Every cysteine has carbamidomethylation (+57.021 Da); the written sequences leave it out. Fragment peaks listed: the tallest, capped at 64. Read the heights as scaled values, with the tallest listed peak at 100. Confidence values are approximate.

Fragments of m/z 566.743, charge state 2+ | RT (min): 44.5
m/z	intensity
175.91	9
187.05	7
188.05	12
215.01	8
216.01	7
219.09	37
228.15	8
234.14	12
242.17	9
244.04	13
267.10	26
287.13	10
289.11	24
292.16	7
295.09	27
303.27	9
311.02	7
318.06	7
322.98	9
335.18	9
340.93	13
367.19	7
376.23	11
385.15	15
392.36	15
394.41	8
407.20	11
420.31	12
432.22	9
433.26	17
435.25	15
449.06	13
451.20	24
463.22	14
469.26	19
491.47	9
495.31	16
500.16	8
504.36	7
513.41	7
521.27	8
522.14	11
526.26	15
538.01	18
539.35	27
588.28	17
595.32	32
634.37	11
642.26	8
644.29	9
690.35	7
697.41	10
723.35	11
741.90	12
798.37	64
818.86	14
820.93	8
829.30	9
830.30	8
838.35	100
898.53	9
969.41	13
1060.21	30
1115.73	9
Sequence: YMNEYEQR (near certain)
Formula: C48H69N13O17S; Calculated mass: 1131.4655 Da; Matched intensity: 22%; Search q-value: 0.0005; Residues whose order the peaks leave open: N3-E4, Q7-R8
Ion assignments:
y2 +QR: 303.27
y3 +E: 432.22
y4 +Y: 595.32
y6 +NE: 838.35
y7 +M: 969.41
b2 +YM: 295.09
a2: 267.10

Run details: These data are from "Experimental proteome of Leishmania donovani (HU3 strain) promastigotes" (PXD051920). Sample origin: Leishmania donovani. The sample: strain: HU3; material: promastigote cells; time: mid-logarithmic growth phase; medium: RPMI with 10% fetal bovine serum and hemin. The digest was prepared with trypsin. For these measurements the instrument was LTQ Orbitrap Velos. Fragment masses are of low resolution, good to about 0.5 m/z.